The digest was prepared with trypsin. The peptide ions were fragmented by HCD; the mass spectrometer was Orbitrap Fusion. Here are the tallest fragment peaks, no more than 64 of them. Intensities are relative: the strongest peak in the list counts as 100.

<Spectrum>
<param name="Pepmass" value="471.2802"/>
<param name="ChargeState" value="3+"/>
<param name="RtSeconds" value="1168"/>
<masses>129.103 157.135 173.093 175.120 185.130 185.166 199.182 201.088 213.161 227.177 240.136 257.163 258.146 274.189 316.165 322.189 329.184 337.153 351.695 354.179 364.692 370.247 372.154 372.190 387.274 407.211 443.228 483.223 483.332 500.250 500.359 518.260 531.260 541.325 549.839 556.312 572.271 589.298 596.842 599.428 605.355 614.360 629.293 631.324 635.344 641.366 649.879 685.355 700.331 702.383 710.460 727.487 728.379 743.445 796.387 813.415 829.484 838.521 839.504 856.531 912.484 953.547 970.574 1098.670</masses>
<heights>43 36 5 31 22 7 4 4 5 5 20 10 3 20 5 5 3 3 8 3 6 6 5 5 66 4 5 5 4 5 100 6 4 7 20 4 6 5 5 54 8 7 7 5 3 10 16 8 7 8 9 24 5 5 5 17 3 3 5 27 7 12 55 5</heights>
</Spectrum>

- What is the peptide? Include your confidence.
  * LAEKNEQVILVR (0.99)

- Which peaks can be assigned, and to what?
  * 157.14 = a2
* 173.09 = int. AE-CO
* 175.12 = y1
* 185.13 = b2
* 185.17 = int. VI-CO
* 199.18 = int. IL-CO
* 201.09 = int. AE
* 213.16 = int. VI
* 227.18 = int. IL
* 240.14 = int. EK-H2O
* 257.16 = y2-NH3
* 258.15 = int. EK
* 274.19 = y2
* 329.18 = int. AEK
* 354.18 = int. EKN-H2O
* 370.25 = y3-NH3
* 372.15 = int. NEQ
* 372.19 = int. EKN
* 387.27 = y3
* 407.21 = b7²⁺
* 443.23 = int. AEKN
* 483.33 = y4-NH3
* 500.25 = int. KNEQ
* 500.36 = y4
* 541.33 = y9-NH3²⁺
* 549.84 = y9²⁺
* 556.31 = b5
* 599.43 = y5
* 605.36 = y10-H2O²⁺
* 614.36 = y10²⁺
* 641.37 = y11-NH3²⁺
* 649.88 = y11²⁺
* 685.36 = b6
* 710.46 = y6-NH3
* 727.49 = y6
* 796.39 = b7-NH3
* 813.42 = b7
* 838.52 = y7-H2O
* 839.50 = y7-NH3
* 856.53 = y7
* 912.48 = b8
* 953.55 = y8-NH3
* 970.57 = y8
* 1098.67 = y9

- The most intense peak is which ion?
  The identity of the m/z 500.359 peak is y4: the last 4 residues (ILVR), charge 1+.

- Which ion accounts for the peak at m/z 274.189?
  The peak at m/z 274.189 is the ion y2, which here means the last 2 residues (VR), charge 1+.

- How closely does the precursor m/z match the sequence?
  A theoretical m/z of 471.2804 puts the error at -0.5 ppm.